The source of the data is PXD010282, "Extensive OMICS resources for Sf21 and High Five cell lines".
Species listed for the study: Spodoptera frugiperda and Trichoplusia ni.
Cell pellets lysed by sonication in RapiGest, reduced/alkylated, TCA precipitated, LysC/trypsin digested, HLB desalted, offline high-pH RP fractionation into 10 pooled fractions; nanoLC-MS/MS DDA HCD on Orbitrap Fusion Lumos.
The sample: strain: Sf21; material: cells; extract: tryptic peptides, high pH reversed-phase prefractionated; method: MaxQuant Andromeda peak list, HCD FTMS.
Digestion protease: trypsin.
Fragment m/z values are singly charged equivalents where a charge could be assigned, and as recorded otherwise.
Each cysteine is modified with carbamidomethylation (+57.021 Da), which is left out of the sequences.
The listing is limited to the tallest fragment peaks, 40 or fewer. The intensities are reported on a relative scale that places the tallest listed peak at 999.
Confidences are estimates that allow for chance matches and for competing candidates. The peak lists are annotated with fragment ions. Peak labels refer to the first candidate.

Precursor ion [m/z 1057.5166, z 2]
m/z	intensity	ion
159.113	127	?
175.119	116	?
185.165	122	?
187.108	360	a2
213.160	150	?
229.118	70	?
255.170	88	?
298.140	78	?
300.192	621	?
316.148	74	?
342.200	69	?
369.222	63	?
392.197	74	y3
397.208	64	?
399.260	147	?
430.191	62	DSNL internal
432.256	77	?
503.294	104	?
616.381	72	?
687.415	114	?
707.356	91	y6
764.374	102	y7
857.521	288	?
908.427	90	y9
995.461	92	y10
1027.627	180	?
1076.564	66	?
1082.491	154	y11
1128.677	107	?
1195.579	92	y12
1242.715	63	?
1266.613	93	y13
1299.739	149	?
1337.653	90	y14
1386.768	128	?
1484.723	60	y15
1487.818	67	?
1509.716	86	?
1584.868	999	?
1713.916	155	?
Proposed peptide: VDSNLTFAALSSGSGPAFNMK
Reliability: 99%
Mods: none | Calculated monoisotopic mass: 2113.0150 Da | Precursor mass error: +1.7 ppm | Cleavages seen: 10 of 20 | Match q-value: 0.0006 | Measured neutral mass: 2113.019 Da | Order not fixed by the main ion series: V1-T6, G13-S14, P16-F18, N19-K21